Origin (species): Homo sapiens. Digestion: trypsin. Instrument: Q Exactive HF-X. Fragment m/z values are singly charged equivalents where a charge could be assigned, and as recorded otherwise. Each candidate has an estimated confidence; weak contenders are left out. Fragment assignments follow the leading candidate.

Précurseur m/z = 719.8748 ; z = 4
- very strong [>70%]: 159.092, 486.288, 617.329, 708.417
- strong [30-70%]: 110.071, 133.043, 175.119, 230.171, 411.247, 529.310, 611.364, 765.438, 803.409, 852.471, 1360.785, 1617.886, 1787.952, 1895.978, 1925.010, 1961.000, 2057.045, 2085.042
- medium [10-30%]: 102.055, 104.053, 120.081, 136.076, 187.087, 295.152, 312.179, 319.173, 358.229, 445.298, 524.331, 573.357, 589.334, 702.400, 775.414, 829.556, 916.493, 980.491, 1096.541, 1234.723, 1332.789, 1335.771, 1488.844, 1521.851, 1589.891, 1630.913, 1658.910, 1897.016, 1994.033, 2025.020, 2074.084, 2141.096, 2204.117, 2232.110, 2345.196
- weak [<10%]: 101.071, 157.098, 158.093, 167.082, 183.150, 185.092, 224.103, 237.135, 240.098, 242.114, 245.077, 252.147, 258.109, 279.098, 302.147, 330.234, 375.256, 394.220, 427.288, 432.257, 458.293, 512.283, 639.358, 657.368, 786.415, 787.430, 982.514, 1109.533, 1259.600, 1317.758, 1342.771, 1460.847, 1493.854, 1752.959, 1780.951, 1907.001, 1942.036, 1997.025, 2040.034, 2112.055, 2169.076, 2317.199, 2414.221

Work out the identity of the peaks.
mz,ion
617.329,b3
159.092,W immonium
708.417,y6
486.288,b2
803.409,b4
175.119,y1
765.438,y7
230.171,cleaved tag
611.364,y5
1895.978,b11
1617.886,b9
411.247,y3
852.471,y8
2057.045,y16-17
1961.000,y15
110.071,H immonium
1360.785,b7
136.076,Y immonium
524.331,y4
358.229,b1
312.179,y2
1488.844,b8
775.414,a4
702.400,internal-SK[TMT6plex]QE
104.053,M immonium
102.055,E immonium
295.152,y2-17
589.334,a3
2025.020,b12
1589.891,a9
1096.541,y10
445.298,internal-SK[TMT6plex]
1332.789,a7
916.493,b5
573.357,internal-SK[TMT6plex]Q
2074.084,y16
101.071,Q immonium
1460.847,a8
158.093,y1-17
2169.076,b14
185.092,internal-PS
279.098,internal-YD
1259.600,y11
1780.951,b10
330.234,a1
394.220,y3-17
2112.055,b13
458.293,a2
245.077,internal-DE
157.098,internal-PS-28
1752.959,a10
237.135,internal-VH
258.109,internal-QE
1997.025,a12
427.288,internal-SK[TMT6plex]-18
224.103,internal-SGP-18
242.114,internal-SGP
167.082,internal-PS-18
1342.771,b7-18
240.098,internal-QE-18

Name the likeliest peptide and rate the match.
[TMT6plex]-QQMWISK[TMT6plex]QEYDESGPSIVHR
Chance of being right: 99%
Other contenders: none

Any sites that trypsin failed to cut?
The sequence shows 1: after K7.

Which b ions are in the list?
b1, b2, b3, b4, b5, b7, b8, b9, b10, b11, b12, b13 and b14.

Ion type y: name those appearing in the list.
y1, y2, y3, y4, y5, y6, y7, y8, y10, y11, y15 and y16.

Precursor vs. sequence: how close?
With a calculated m/z of 719.8746, the error comes to +0.3 ppm.